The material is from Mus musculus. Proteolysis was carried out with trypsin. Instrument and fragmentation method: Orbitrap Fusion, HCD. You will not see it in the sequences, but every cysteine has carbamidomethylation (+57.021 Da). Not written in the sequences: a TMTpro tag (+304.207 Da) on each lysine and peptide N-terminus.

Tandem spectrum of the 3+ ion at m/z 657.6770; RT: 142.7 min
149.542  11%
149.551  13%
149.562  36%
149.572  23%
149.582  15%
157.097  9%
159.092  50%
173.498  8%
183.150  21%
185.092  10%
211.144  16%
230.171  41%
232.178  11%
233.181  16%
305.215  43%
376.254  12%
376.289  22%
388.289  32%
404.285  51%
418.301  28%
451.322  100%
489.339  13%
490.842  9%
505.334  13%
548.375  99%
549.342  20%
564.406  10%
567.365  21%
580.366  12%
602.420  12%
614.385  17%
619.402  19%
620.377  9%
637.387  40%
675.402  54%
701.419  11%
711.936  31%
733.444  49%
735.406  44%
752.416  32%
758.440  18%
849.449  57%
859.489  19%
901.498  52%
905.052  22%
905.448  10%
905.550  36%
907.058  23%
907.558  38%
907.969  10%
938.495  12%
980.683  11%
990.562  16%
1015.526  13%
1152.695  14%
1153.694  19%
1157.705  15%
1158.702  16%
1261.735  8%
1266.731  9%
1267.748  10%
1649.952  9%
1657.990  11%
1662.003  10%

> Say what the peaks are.
451.322 = y1 +K, 580.366 = y2 +E, 637.387 = y3 +G, 752.416 = y4 +D, 938.495 = y5 +W, 418.301 = b1 +I, 549.342 = b2 +M, 620.377 = b3 +A, 735.406 = b4 +D, 849.449 = b5 +N, 1015.526 = b7-H2O, 159.092 = imm W, 305.215 = whole tag

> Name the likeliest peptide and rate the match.
#1 IMADNPSWDGEK: very high

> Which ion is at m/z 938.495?
For m/z 938.495, the assignment is y5: the last 5 residues (WDGEK), charge 1+.